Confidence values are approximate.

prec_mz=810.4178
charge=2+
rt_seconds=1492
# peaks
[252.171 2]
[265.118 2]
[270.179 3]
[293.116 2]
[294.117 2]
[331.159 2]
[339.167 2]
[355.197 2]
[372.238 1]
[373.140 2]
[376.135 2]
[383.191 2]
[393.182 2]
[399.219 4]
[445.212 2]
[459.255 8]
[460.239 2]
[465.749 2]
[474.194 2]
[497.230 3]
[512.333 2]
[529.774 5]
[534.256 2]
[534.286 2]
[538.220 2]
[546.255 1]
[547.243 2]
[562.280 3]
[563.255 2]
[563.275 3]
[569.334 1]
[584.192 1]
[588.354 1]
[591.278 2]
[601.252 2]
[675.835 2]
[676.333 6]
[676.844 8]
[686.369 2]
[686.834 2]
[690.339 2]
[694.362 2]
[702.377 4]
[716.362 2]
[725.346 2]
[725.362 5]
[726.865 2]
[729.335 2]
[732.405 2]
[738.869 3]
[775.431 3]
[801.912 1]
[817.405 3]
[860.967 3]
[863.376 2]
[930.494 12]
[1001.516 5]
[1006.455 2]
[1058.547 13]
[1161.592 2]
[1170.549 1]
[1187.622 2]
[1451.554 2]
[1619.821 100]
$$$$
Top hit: AVVYEGAIDDKPTNK
Confidence: very high, 99%
Chemical formula: C71H114N18O25 | Intensity explained: 65% | Bond coverage: 8 of 14 | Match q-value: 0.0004 | Protein match: Thiol-disulfide isomerase and thioredoxin (CCNA_00220, A0A0H3C425) | Protein positions: 146-160 | Neutral mass: 1618.821 Da | Termini: one end was not made by the enzyme
Identified fragments: 1619.821 = precursor; 1058.547 = y10; 930.494 = y8; 459.255 = y4; 529.774 = y10²⁺; 1001.516 = y9; 725.362 = y13²⁺; 702.377 = y6; 817.405 = y7; 270.179 = b3; 562.280 = b5; 716.362 = y13-H2O²⁺; 690.339 = b7; 675.835 = y12²⁺; 1161.592 = b11; 465.749 = y8²⁺; 252.171 = b3-H2O; 801.912 = precursor-NH3²⁺; 1170.549 = y11-NH3; 569.334 = y5-H2O

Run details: Sampled organism(s): Caulobacter vibrioides NA1000. The protein sample was treated with trypsin for digestion. Instrument = timsTOF Pro.